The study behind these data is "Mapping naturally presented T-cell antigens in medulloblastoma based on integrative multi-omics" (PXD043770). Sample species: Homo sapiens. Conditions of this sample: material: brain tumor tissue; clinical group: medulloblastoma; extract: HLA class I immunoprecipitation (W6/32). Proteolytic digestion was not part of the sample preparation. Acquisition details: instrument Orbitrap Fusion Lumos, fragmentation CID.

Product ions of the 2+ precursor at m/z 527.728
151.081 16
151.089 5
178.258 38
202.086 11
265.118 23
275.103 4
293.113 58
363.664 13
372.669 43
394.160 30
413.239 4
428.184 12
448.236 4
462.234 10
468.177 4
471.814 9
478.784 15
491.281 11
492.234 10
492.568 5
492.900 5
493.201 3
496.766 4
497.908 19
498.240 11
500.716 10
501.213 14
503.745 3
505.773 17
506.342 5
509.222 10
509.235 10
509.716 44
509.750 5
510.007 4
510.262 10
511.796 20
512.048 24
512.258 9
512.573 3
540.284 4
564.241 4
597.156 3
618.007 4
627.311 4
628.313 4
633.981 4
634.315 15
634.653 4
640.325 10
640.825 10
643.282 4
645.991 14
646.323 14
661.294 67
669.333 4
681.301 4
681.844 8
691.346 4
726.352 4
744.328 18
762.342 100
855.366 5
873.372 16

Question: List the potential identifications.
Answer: {"YETPAHSSY": "99%"}

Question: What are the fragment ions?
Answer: a2 = 265.118; b2-18 = 275.103; b2 = 293.113; y7-18^2+ = 372.669; b3 = 394.160; b8-18^2+ = 428.184; y4 = 493.201; y5 = 564.241; y6-18 = 643.282; y6 = 661.294; b6-18 = 681.301; y7-18 = 744.328; y7 = 762.342; b8-18 = 855.366; b8 = 873.372